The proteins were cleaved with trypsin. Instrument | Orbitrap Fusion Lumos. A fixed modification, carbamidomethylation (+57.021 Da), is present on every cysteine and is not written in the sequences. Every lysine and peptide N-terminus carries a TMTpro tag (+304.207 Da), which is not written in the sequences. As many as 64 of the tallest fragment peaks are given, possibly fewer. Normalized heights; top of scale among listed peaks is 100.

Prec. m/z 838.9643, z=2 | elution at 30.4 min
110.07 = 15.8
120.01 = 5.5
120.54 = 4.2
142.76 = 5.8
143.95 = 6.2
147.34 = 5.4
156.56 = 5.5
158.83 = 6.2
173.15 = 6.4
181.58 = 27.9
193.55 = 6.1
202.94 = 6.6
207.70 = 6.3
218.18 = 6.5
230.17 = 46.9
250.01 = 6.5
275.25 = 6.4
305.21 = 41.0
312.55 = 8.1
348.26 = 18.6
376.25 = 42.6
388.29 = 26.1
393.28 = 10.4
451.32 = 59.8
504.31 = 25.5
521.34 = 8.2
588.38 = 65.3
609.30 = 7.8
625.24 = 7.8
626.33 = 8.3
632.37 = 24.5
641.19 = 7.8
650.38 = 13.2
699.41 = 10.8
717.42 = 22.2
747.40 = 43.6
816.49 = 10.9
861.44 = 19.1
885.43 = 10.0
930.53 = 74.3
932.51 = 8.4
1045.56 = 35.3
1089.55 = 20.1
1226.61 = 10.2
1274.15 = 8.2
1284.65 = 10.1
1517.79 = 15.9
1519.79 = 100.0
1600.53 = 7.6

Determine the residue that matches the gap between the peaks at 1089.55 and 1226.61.
Subtraction gives 137.06, which matches the residue mass of histidine (H) (137.06).

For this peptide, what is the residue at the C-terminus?
Lysine, written K.

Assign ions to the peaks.
451.32 [y1] | 588.38 [y2] | 717.42 [y3] | 816.49 [y4] | 930.53 [y5] | 1045.56 [y6] | 376.25 [b1] | 504.31 [b2] | 632.37 [b3] | 747.40 [b4] | 861.44 [b5] | 1089.55 [b7] | 1226.61 [b8] | 699.41 [y3-H2O] | 1284.65 [y8-NH3] | 348.26 [a1] | 110.07 [imm(H)] | 305.21 [intact tag]

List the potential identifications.
AQQN[Deamidated]NVEHK, confident, 99%

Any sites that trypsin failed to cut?
Zero missed sites.

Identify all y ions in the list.
y1, y2, y3, y4, y5 and y6.

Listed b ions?
b1, b2, b3, b4, b5, b7 and b8.

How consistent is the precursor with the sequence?
The calculated value is m/z 838.9642, and the resulting error is +0.1 ppm.